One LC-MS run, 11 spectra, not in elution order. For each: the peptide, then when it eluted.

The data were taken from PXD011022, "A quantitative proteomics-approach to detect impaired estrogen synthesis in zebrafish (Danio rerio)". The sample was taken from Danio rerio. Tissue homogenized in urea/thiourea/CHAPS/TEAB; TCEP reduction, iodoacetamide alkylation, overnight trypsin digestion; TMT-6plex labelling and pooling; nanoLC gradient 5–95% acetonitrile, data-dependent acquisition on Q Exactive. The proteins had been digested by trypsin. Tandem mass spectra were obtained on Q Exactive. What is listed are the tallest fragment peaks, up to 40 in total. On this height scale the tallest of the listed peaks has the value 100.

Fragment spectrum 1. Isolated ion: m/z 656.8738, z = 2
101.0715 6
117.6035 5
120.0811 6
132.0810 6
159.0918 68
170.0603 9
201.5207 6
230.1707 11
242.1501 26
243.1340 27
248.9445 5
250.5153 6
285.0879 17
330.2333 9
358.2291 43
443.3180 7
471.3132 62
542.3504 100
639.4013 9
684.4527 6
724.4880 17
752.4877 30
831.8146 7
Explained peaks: b1 +(tmt)-Q at 358.2291; b2 +L at 471.3132; b3 +A at 542.3504; b4 +P at 639.4013; b5 +I at 752.4877; y2-H2O at 242.1501; y2-NH3 at 243.1340; a1 at 330.2333; a2 at 443.3180; a5 at 724.4880; Imm-Q at 101.0715; Imm-W at 159.0918; intact tag at 230.1707
Best hit: (tmt)-QLAPIWDQL [0.98]
Retention time: 103.2 min

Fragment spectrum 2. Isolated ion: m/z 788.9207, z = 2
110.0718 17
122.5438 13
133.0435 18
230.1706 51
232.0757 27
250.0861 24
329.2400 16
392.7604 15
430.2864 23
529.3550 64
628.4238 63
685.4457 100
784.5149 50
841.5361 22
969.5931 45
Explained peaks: y2 +C(cam)A at 250.0861; b1 +(tmt)-V at 329.2400; b2 +T at 430.2864; b3 +V at 529.3550; b4 +V at 628.4238; b5 +G at 685.4457; b6 +V at 784.5149; b7 +G at 841.5361; b8 +Q at 969.5931; y2-H2O at 232.0757; Imm-C(cam) at 133.0435; intact tag at 230.1706
Best hit: (tmt)-VTVVGVGQVGMAC(cam)A [0.99]
Retention time: 52.8 min

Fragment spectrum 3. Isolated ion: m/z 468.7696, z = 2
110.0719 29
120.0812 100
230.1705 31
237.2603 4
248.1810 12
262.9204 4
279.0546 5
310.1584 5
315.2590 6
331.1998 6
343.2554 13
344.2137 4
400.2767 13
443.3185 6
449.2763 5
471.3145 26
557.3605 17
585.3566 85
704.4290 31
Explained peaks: b1 +(tmt)-I at 343.2554; b2 +G at 400.2767; b3 +A at 471.3145; b4 +N at 585.3566; a1 at 315.2590; a3 at 443.3185; a4 at 557.3605; Imm-F at 120.0812; intact tag at 230.1705
Best hit: (tmt)-IGANFVS [0.85]
Retention time: 38.4 min

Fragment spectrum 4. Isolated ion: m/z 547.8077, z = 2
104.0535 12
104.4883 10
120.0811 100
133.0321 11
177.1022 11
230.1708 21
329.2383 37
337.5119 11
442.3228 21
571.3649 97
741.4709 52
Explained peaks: b1 +(tmt)-V at 329.2383; b2 +L at 442.3228; b3 +E at 571.3649; b5 +IG at 741.4709; Imm-M at 104.0535; Imm-F at 120.0811; intact tag at 230.1708
Best hit: (tmt)-VLEIGFGM [0.98]
Retention time: 107.2 min

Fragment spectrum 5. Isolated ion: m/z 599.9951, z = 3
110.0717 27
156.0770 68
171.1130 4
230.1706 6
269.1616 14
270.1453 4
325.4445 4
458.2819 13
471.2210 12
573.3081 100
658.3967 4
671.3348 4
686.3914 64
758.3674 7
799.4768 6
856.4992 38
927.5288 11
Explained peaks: y1 +H at 156.0770; y2 +L at 269.1616; y4 +SD at 471.2210; y6 +SL at 671.3348; y7 +S at 758.3674; b2 +(tmt)-ID at 458.2819; b3 +D at 573.3081; b4 +L at 686.3914; b5 +L at 799.4768; b6 +G at 856.4992; b7 +A at 927.5288; a4 at 658.3967; internal LG at 171.1130; Imm-H at 110.0717; intact tag at 230.1706
Best hit: (tmt)-IDDLLGALSSLSDLH [0.99]
Retention time: 122.5 min

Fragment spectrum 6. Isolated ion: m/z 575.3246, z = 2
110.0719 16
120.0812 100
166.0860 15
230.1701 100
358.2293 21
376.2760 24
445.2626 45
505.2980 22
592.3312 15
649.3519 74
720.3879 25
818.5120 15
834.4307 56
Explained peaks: b2 +(tmt)-SQ at 445.2626; b3 +F at 592.3312; b4 +G at 649.3519; b5 +A at 720.3879; b6 +N at 834.4307; Imm-F at 120.0812; intact tag at 230.1701
Best hit: (tmt)-SQFGANAIL [0.99]
Retention time: 54.6 min

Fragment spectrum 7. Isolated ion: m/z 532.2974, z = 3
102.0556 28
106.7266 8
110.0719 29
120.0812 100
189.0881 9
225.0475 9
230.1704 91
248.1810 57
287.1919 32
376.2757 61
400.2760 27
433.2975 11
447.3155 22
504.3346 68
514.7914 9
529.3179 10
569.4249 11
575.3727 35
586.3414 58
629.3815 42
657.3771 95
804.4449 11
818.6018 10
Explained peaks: y1 +K(tmt) at 376.2757; y2 +A at 447.3155; y3 +G at 504.3346; y4 +A at 575.3727; b1 +(tmt)-G at 287.1919; b2 +I at 400.2760; b3 +E at 529.3179; b4 +G at 586.3414; b5 +A at 657.3771; b6 +F at 804.4449; a5 at 629.3815; Imm-E at 102.0556; Imm-F at 120.0812; intact tag at 230.1704
Best hit: (tmt)-GIEGAFSEAGAK(tmt) [0.99]
Retention time: 37.0 min

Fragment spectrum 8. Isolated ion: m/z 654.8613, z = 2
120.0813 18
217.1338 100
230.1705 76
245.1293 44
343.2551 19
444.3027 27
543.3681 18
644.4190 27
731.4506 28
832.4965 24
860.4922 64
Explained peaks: b1 +(tmt)-I at 343.2551; b2 +T at 444.3027; b3 +V at 543.3681; b4 +T at 644.4190; b5 +S at 731.4506; b6 +E at 860.4922; a6 at 832.4965; internal PF-CO at 217.1338; internal PF at 245.1293; Imm-F at 120.0813; intact tag at 230.1705
Best hit: (tmt)-ITVTSEVPFS [0.99]
Retention time: 63.8 min

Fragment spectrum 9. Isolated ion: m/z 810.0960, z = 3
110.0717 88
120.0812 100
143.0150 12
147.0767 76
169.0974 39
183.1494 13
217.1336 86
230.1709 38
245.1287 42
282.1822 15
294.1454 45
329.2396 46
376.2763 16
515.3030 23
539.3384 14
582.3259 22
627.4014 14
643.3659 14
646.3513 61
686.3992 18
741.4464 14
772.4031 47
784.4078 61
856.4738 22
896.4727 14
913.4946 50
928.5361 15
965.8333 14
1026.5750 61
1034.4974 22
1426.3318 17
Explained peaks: y1 +Q at 147.0767; y2 +F at 294.1454; b1 +(tmt)-V at 329.2396; b4 +LNA at 627.4014; b5 +N at 741.4464; b6 +N(deam) at 856.4738; b7 +G at 913.4946; b8 +I at 1026.5750; b9^2 +H at 582.3259; b10^2 +Q at 646.3513; b12^2 +FE at 784.4078; b3-NH3 at 539.3384; b7-NH3 at 896.4727; internal PF-CO at 217.1336; internal PF at 245.1287; Imm-H at 110.0717; Imm-F at 120.0812; intact tag at 230.1709
Best hit: (tmt)-VLNANN(deam)GIHQFELPLPFFQ [0.98]
Retention time: 121.4 min

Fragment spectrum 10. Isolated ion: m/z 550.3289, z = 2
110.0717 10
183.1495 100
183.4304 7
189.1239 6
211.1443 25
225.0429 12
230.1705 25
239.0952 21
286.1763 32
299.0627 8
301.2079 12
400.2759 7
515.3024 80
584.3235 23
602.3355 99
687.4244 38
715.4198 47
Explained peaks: y2 +IG at 189.1239; y3 +P at 286.1763; b1 +(tmt)-A at 301.2079; b2 +V at 400.2759; b3 +D at 515.3024; b4 +S at 602.3355; b5 +L at 715.4198; b4-H2O at 584.3235; a5 at 687.4244; internal PI-CO at 183.1495; internal PI at 211.1443; intact tag at 230.1705
Best hit: (tmt)-AVDSLVPIG [0.99]
Retention time: 60.6 min

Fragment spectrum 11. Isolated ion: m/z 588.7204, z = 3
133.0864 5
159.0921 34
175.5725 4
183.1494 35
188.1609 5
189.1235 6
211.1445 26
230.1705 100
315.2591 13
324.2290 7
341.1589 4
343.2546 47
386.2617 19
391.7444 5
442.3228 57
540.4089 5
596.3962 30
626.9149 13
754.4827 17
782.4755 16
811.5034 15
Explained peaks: y2 +IG at 189.1235; b1 +(tmt)-L at 343.2546; b2 +V at 442.3228; b4 +PG at 596.3962; b5 +W at 782.4755; b7^2 +IK(tmt) at 626.9149; a1 at 315.2591; a5 at 754.4827; internal PI-CO at 183.1494; internal PI at 211.1445; internal PII at 324.2290; internal PGW at 341.1589; internal PGWIK(tmt) at 811.5034; Imm-W at 159.0921; intact tag at 230.1705
Best hit: (tmt)-LVPGWIK(tmt)PIIIG [0.99]
Retention time: 119.5 min